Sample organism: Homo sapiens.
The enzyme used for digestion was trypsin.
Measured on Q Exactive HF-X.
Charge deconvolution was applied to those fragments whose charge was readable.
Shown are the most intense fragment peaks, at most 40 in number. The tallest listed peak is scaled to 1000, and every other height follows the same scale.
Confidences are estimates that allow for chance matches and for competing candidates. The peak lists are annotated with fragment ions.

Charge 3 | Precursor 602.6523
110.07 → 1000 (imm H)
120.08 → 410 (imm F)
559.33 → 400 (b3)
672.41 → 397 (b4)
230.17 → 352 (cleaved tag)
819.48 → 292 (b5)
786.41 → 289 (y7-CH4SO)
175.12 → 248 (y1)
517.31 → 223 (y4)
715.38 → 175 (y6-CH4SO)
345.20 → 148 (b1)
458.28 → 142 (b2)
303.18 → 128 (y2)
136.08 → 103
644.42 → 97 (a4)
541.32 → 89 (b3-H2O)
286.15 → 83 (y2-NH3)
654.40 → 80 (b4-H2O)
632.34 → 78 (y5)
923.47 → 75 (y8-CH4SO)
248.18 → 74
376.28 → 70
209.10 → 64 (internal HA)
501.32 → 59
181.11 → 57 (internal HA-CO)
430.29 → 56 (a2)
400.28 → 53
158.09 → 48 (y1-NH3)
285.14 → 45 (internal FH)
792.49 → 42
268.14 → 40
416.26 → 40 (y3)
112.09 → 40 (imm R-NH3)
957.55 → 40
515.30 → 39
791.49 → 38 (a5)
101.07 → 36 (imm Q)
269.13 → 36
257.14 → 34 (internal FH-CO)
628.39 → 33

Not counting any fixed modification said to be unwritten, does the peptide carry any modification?
Yes. On the peptide: a TMT 6/10/11-plex tag on the N-terminus and oxidation on M8.

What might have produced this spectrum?
[TMT6plex]-DITLFHAM[Oxidation]DTLQR, very strong, 99%

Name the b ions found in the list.
b1, b2, b3, b4 and b5.

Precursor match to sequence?
The calculated value is m/z 602.6521, and the resulting error is +0.3 ppm.

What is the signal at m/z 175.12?
The peak at m/z 175.12 is the ion y1, which here means the last residue (R), charge 1+.